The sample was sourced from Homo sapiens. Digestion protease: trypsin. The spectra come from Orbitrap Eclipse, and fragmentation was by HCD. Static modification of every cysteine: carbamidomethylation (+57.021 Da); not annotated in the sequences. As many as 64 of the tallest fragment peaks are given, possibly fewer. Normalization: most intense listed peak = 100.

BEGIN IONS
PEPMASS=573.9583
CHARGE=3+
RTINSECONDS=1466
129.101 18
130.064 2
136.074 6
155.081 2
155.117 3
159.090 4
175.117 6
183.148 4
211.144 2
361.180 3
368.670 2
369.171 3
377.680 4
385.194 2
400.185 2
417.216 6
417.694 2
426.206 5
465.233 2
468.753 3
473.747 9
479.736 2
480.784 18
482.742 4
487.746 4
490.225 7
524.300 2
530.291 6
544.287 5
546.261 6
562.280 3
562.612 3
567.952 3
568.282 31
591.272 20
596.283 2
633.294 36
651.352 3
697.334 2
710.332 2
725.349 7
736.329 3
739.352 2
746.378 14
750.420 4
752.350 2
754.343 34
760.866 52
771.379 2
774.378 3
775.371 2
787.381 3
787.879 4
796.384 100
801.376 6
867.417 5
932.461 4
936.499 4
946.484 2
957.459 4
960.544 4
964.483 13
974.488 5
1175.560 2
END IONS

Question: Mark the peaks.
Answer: {"y1+": 175.117, "y3+": 417.216, "y4+": 546.261, "y5+": 633.294, "y6+": 746.378, "y7+": 932.461, "y11++": 725.349, "y12++": 760.866, "y13++": 796.384, "b8+": 974.488, "b8++": 487.746, "b9++": 544.287, "y12-NH3++": 752.350, "y13-H2O++": 787.381, "y13-NH3++": 787.879, "b4-NH3+": 385.194, "b7-NH3+": 771.379, "b8-NH3+": 957.459, "a8+": 946.484, "precursor-H2O+++": 567.952, "precursor-NH3+++": 568.282, "imm(W)": 159.090}

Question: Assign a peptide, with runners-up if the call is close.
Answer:
#1 KAAMRETWLSENQR, 99%

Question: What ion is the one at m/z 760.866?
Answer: Assignment for m/z 760.866: y12++, i.e. the last 12 residues (AMRETWLSENQR), charge 2+.

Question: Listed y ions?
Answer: y1, y3, y4, y5, y6, y7, y11, y12 and y13.